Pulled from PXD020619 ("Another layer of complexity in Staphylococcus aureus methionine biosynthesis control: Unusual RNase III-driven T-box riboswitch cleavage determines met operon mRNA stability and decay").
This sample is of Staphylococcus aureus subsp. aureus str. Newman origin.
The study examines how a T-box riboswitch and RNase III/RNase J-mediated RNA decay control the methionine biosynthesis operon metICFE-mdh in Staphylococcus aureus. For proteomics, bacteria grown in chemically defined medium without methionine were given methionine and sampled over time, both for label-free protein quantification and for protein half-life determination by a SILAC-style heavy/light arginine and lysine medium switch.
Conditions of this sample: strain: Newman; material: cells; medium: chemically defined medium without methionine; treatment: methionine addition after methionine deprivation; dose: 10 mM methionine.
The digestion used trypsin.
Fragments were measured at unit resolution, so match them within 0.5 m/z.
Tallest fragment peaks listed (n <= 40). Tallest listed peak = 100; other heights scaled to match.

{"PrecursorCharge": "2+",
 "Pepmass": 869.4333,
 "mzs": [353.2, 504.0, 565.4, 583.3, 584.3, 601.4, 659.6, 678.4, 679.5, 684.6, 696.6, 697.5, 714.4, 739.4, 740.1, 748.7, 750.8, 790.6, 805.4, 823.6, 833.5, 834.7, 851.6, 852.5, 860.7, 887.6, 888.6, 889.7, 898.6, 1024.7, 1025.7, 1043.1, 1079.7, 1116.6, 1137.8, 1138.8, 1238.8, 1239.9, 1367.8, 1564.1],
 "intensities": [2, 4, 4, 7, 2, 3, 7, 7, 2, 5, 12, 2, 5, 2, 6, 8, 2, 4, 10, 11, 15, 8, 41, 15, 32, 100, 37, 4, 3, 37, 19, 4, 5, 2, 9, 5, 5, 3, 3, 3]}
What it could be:
1. EIQETLHPMGGLQER (prob. 99%)
PTMs: none
Formula: C73H120N22O25S
Calculated monoisotopic mass: 1736.8516 Da
Precursor mass error: +0.3 ppm
Cleavages seen: 10 of 14
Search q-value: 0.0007
Source protein: Putative cysteine ligase BshC (bshC, A6QG77)
Organism: Staphylococcus aureus
Precursor neutral mass: 1736.852 Da
Stretches of unproven order: G10-E14
What each peak is:
b3-H2O+	353.2
y9-H2O++	504.0
b5-H2O+	583.3
b5+	601.4
y6+	659.6
y12++	684.6
b6-H2O+	696.6
y13++	748.7
y7+	790.6
y14++	805.4
a7+	823.6
b7-H2O+	833.5
b7-H2O+ 13C	834.7
b7+	851.6
b7+ 13C	852.5
prec-H2O++	860.7
y8+	887.6
y8+ 13C	888.6
y9+	1024.7
y9+ 13C	1025.7
b9+	1079.7
y10+	1137.8
y10+ 13C	1138.8
y11+	1238.8
y11+ 13C	1239.9
y12+	1367.8
b14+	1564.1